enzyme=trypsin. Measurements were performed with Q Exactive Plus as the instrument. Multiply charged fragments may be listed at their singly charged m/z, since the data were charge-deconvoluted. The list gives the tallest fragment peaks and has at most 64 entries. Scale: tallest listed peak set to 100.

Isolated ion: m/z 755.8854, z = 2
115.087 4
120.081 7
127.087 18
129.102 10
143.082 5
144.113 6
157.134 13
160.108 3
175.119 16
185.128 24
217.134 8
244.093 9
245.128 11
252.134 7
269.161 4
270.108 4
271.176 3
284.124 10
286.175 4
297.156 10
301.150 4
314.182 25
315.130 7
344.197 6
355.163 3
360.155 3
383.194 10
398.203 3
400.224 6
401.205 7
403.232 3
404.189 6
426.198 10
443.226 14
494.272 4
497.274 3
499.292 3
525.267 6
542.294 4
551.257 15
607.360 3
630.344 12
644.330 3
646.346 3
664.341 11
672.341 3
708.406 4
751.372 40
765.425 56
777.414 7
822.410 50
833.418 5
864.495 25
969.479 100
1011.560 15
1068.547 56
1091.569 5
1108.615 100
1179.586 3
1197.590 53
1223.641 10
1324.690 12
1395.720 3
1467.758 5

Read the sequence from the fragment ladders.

Precursor: m/z 755.8854; charge: 2+; neutral mass: 1509.756 Da.

From the C-terminus, the y series, with water plus one proton (19.018) as its origin:
y1 175.119: +156.101 = R
y3 404.189: +229.070 = maybe D + N; order not shown
y4 551.257: +147.068 = F
y5 664.341: +113.084 = L/I
y6 751.372: +87.031 = S
y7 822.410: +71.038 = A
y8 969.479: +147.069 = F
y9 1068.547: +99.068 = V
y10 1197.590: +129.043 = E
From: last y ion; to: whole peptide (MH+); difference: 313.17 = a gap of unknown composition

For the b series, read from the N-terminus and start from a proton (1.007):
b2 143.082: +142.075 = a gap consistent with A + A
b3 314.182: +171.100 = K(+43.01)
b4 443.226: +129.044 = E
b5 542.294: +99.068 = V

Putting the steps together: [142.075]K[Carbamyl]EVFASLF[229.070]R. This is not a full sequence. Read L as L or I.

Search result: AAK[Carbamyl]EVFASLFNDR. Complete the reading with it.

142.075 = AA (calculated 142.074)
229.070 = ND (calculated 229.070)
The whole peptide comes to 1509.758 Da, against 1509.756 measured.

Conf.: 90%
Assigned peaks: y1 = 175.119; y3 = 404.189; y4 = 551.257; y5 = 664.341; y6 = 751.372; y7 = 822.410; y8 = 969.479; y9 = 1068.547; y10 = 1197.590; b2 = 143.082; b3 = 314.182; b4 = 443.226; b5 = 542.294; y10-H2O = 1179.586; b3-NH3 = 297.156; b4-NH3 = 426.198; b5-NH3 = 525.267; b6-NH3 = 672.341; a2 = 115.087; internal K[Carbamyl]E = 301.150; immonium F = 120.081